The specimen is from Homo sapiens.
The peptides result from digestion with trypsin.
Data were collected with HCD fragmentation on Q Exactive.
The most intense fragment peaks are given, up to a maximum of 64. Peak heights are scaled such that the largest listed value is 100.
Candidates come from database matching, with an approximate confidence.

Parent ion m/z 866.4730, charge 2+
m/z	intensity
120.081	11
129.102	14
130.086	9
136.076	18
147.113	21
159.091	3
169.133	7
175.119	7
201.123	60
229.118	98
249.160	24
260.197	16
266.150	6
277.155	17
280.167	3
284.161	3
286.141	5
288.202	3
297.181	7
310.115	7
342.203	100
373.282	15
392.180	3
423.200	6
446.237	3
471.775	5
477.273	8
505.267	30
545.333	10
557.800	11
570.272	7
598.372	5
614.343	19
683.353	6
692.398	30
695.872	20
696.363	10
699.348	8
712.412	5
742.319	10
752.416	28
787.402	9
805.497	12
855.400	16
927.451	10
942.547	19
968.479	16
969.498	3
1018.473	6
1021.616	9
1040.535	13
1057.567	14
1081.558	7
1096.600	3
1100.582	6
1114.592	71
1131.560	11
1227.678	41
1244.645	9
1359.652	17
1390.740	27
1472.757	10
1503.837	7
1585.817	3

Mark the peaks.
y1 = 147.113, y2 = 260.197, y3 = 373.282, y5 = 545.333, y6 = 692.398, y8 = 942.547, y8 2+ = 471.775, y9 = 1057.567, y10 = 1114.592, y10 2+ = 557.800, y11 = 1227.678, y11 2+ = 614.343, y12 = 1390.740, y12 2+ = 695.872, y13 = 1503.837, y13 2+ = 752.416, b2 = 229.118, b3 = 342.203, b4 = 505.267, b8 = 927.451, b9 = 1040.535, b11 = 1244.645, b12 = 1359.652, b13 = 1472.757, b14 = 1585.817, y1-H2O = 129.102, y1-NH3 = 130.086, a2 = 201.123, a4 = 477.273, internal LY-CO = 249.160, internal LY = 277.155, internal IGD = 286.141, internal GDH = 310.115, internal IGDH = 423.200, imm. F = 120.081, imm. Y = 136.076

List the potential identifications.
DILYIGDHIFGDILK
Match confidence: 99%

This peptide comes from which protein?
5'-nucleotidase domain-containing protein 4 (NT5DC4, Q86YG4), residues 311 to 325 (not unique: other genes encoding it, 1).